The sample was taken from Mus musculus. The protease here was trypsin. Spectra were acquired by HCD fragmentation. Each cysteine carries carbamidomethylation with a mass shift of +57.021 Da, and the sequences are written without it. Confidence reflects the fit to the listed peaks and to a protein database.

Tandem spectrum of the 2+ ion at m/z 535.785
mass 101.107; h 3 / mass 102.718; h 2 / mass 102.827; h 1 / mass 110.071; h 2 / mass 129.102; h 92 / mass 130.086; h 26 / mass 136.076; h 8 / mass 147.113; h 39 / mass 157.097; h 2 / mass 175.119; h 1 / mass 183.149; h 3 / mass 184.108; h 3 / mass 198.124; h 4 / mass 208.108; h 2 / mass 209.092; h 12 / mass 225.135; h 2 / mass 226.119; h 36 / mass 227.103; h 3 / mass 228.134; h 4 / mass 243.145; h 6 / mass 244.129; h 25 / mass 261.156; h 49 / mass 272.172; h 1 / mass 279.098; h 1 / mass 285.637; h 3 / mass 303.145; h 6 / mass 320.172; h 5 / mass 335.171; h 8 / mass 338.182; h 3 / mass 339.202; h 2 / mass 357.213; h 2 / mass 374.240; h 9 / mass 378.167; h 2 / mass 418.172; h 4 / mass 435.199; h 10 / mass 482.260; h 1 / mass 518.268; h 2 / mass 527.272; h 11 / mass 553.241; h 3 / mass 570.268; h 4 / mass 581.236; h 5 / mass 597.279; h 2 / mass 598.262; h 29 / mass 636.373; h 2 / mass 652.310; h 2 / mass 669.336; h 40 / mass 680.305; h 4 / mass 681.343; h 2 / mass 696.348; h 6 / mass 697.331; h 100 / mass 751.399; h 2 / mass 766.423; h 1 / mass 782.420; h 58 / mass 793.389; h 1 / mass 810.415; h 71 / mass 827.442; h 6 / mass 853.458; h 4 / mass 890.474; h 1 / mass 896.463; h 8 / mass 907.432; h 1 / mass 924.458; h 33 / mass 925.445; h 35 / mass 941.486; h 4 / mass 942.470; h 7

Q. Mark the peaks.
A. y1 (147.113) | y2 (261.156) | y3 (374.240) | y5 (636.373) | y6 (751.399) | b2 (320.172) | b3 (435.199) | b4 (598.262) | b5 (697.331) | b6 (810.415) | b7 (924.458) | y1-H2O (129.102) | y1-NH3 (130.086) | y2-H2O (243.145) | y2-NH3 (244.129) | y3-NH3 (357.213) | y7-NH3 (890.474) | b2-NH3 (303.145) | b3-NH3 (418.172) | b4-NH3 (581.236) | b5-NH3 (680.305) | b6-NH3 (793.389) | b7-NH3 (907.432) | a4 (570.268) | a5 (669.336) | a6 (782.420) | a7 (896.463) | parent-NH3^2+ (527.272) | internal-IN (228.134) | internal-DY (279.098) | internal-DYV (378.167) | imm K (101.107) | imm Y (136.076)

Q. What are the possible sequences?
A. YRDYVINK
Confidence: 0.99

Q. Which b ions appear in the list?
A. b2, b3, b4, b5, b6 and b7.